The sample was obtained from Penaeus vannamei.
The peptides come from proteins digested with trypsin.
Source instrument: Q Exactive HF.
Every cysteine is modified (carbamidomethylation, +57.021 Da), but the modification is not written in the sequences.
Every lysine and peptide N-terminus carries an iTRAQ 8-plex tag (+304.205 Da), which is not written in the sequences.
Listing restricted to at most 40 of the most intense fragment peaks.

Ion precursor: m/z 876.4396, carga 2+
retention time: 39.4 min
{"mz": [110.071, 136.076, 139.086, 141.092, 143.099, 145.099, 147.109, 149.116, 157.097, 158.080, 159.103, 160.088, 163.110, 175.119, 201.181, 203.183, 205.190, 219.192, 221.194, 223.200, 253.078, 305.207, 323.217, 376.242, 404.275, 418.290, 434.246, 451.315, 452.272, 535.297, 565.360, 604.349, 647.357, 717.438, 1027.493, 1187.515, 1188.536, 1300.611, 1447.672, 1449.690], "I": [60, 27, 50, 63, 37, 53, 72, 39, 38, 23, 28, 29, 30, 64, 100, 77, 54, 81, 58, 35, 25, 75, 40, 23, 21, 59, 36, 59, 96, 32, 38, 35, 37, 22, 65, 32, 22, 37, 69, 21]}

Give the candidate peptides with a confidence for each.
FLCPHEEVFNR
Probability: 0.99
Next best: none in contention

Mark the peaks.
y1 +R (175.119) | y4 +VFN (535.297) | y8 (1027.493) | y9 +C (1187.515) | y10 +L (1300.611) | b1 +F (452.272) | b2 +L (565.360) | immonium H (110.071)

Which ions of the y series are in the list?
y1, y4, y8, y9 and y10.

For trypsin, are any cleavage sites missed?
The peptide contains none.

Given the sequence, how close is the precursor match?
By calculation the m/z is 876.4457, which means an error of -6.9 ppm.

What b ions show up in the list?
b1 and b2.